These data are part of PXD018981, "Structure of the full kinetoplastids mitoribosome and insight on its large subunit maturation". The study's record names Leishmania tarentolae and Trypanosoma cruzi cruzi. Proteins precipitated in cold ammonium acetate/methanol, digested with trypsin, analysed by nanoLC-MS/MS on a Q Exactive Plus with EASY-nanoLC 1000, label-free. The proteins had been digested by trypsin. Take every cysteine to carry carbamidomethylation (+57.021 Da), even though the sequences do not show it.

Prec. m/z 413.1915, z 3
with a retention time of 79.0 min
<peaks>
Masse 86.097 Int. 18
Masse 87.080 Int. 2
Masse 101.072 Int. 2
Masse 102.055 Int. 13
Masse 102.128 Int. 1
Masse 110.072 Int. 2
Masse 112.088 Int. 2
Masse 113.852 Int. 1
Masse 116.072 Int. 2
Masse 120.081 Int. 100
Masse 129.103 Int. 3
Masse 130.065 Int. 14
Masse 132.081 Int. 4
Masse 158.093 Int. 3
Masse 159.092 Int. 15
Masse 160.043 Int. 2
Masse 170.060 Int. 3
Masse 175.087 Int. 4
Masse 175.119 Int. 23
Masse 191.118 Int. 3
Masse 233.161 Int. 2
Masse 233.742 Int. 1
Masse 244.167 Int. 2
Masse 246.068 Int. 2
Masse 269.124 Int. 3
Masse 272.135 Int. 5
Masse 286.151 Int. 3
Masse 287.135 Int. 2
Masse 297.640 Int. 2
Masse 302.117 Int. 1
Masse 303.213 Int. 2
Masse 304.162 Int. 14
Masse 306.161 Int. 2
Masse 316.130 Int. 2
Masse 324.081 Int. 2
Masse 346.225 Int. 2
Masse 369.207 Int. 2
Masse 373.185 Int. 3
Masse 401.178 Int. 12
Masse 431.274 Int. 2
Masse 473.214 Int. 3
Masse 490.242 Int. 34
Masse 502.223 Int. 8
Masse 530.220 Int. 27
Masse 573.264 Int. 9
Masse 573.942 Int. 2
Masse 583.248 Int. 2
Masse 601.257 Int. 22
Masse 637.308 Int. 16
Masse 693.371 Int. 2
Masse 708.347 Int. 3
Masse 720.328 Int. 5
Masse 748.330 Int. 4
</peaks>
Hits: {"RDEEAFWER": 0.99}
Mods: none
Formula: C54H76N16O18
Monoisotopic mass: 1236.5523 Da
Mass error: +0.3 ppm
Share of listed intensity explained: 79%
Bond coverage: 7 of 8
Protein match: Uncharacterized protein (LtaPh_0305800, A0A640K7D3)
Protein positions: 338-346
Protein's organism: Leishmania tarentolae
Observed mass: 1236.553 Da
Order not fixed by the main ion series: R1-D2
Ion assignments:
<peaks>
Masse 86.097 Int. 18 unknown
Masse 87.080 Int. 2 unknown
Masse 101.072 Int. 2 unknown
Masse 102.055 Int. 13 imm. E
Masse 102.128 Int. 1 unknown
Masse 110.072 Int. 2 unknown
Masse 112.088 Int. 2 imm. R-NH3
Masse 113.852 Int. 1 unknown
Masse 116.072 Int. 2 unknown
Masse 120.081 Int. 100 imm. F
Masse 129.103 Int. 3 unknown
Masse 130.065 Int. 14 unknown
Masse 132.081 Int. 4 unknown
Masse 158.093 Int. 3 y1-NH3
Masse 159.092 Int. 15 imm. W
Masse 160.043 Int. 2 unknown
Masse 170.060 Int. 3 unknown
Masse 175.087 Int. 4 unknown
Masse 175.119 Int. 23 y1
Masse 191.118 Int. 3 unknown
Masse 233.161 Int. 2 unknown
Masse 233.742 Int. 1 unknown
Masse 244.167 Int. 2 unknown
Masse 246.068 Int. 2 unknown
Masse 269.124 Int. 3 unknown
Masse 272.135 Int. 5 b2
Masse 286.151 Int. 3 y2-H2O
Masse 287.135 Int. 2 y2-NH3
Masse 297.640 Int. 2 unknown
Masse 302.117 Int. 1 unknown
Masse 303.213 Int. 2 unknown
Masse 304.162 Int. 14 y2
Masse 306.161 Int. 2 unknown
Masse 316.130 Int. 2 int WE
Masse 324.081 Int. 2 unknown
Masse 346.225 Int. 2 unknown
Masse 369.207 Int. 2 unknown
Masse 373.185 Int. 3 a3
Masse 401.178 Int. 12 b3
Masse 431.274 Int. 2 unknown
Masse 473.214 Int. 3 y3-NH3
Masse 490.242 Int. 34 y3
Masse 502.223 Int. 8 a4
Masse 530.220 Int. 27 b4
Masse 573.264 Int. 9 a5
Masse 573.942 Int. 2 unknown
Masse 583.248 Int. 2 b5-H2O
Masse 601.257 Int. 22 b5
Masse 637.308 Int. 16 y4
Masse 693.371 Int. 2 unknown
Masse 708.347 Int. 3 y5
Masse 720.328 Int. 5 a6
Masse 748.330 Int. 4 b6
</peaks>